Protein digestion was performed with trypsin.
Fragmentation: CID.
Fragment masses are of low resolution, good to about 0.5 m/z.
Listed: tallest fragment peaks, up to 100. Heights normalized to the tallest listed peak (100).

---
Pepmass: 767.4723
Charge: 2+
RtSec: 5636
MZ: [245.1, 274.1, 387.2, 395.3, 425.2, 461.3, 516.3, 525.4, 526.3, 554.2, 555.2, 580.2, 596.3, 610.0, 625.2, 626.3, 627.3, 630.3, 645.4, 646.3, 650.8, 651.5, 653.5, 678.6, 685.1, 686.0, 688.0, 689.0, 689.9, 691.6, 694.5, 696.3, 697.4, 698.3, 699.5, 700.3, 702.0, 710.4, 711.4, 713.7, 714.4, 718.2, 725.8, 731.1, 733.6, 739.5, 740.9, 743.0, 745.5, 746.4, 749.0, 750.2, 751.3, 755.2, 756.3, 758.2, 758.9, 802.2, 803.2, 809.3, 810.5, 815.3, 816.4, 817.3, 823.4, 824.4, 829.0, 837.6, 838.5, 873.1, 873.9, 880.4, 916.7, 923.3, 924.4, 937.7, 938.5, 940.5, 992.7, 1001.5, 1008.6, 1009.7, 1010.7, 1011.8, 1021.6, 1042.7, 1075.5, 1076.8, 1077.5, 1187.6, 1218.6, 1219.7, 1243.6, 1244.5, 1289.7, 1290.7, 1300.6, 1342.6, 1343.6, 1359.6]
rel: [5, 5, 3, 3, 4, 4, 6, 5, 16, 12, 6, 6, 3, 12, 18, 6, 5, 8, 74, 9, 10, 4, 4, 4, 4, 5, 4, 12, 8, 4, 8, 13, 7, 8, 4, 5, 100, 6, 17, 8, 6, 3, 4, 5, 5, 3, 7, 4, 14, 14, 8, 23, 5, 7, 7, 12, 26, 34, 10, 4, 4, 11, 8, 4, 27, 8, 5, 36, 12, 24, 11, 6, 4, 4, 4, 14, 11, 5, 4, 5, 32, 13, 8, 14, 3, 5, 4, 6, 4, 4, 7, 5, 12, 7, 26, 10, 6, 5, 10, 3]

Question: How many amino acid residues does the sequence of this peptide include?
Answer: 17 residues long.

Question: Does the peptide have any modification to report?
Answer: Negative.

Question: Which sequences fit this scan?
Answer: VAILGAAGGIGQPLALL (0.99)

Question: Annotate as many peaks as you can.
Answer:
245.1	y(2)
526.3	y(5)
711.4	y(7)
938.5	y(10)
525.4	b(6)
596.3	b(7)
710.4	b(9)
823.4	b(10)
880.4	b(11)
1008.6	b(12)
1218.6	b(14)
1289.7	b(15)
1219.7	b(14) isotope
1290.7	b(15) isotope

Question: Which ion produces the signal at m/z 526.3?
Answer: m/z 526.3 corresponds to y(5), i.e. the last 5 residues (PLALL), charge 1+.

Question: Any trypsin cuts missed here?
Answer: Zero missed sites.

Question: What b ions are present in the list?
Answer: b6, b7, b9, b10, b11, b12, b14 and b15.

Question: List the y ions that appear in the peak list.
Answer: y2, y5, y7 and y10.